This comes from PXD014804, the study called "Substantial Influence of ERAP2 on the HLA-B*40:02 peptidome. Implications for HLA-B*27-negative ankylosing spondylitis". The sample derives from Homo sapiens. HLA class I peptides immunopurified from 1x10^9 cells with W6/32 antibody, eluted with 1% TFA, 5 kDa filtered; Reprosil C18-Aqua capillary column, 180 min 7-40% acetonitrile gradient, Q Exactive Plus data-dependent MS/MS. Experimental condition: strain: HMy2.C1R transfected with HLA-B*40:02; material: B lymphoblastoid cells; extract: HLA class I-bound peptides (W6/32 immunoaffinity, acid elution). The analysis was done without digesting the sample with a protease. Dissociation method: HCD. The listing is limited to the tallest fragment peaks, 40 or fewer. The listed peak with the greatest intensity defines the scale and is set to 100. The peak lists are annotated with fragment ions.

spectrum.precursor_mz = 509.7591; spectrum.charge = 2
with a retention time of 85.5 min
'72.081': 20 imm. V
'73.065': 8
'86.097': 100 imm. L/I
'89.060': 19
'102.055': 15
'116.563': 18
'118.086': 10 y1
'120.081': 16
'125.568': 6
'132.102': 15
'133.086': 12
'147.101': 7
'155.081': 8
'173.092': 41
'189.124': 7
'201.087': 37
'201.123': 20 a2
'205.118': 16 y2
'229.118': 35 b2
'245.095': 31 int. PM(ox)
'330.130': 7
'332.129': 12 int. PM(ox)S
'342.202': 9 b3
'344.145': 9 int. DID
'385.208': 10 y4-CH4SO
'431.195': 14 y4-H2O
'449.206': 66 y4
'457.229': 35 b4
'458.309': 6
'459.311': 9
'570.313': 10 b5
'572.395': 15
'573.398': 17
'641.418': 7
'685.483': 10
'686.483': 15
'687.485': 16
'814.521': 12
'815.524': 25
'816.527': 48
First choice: LDIDIPM(ox)SV, high, 85%; LDLDIPM(ox)SV, very low, 15%
I/L variants: identical fragment masses.
Modifications: oxidation on M7 | Formula: C44H75N9O16S | Matched intensity: 50% | Bond coverage: 6 of 8 | Precursor neutral mass: 1017.504 Da | Stretches of unproven order: L1-D2, P6-M7